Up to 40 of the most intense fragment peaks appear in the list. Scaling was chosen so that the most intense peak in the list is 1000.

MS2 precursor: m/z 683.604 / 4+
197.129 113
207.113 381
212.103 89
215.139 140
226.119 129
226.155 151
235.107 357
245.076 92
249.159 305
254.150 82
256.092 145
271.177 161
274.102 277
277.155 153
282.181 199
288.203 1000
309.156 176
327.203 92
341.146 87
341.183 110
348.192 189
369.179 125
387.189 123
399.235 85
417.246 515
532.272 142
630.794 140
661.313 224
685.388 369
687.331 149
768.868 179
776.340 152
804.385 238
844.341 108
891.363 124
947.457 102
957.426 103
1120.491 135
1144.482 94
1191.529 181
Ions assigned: 288.203: y2 | 417.246: y3 | 207.113: internal-AY-CO | 685.388: b6 | 235.107: internal-AY | 249.159: internal-YL-CO | 274.102: b3 | 804.385: y13++ | 661.313: y5 | 282.181: internal-LPA | 348.192: internal-IAY | 768.868: y12++ | 271.177: y2-NH3 | 277.155: internal-YL | 776.340: y6 | 687.331: y11++ | 256.092: b3-H2O | 532.272: y4 | 630.794: y10++ | 215.139: internal-TI | 226.119: internal-PAG | 369.179: b4-H2O | 891.363: y7 | 387.189: b4 | 197.129: internal-TI-H2O | 1144.482: y9-NH3 | 245.076: internal-DE | 327.203: internal-LVN | 399.235: y3-H2O
Match: GDTIK[+57.0215]LPAGTIAYLVNRDDEDELR
Probability: 0.70
Close rivals: none of these, probability 0.30

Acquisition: Proteins were cut into peptides with trypsin. Fragmentation: HCD.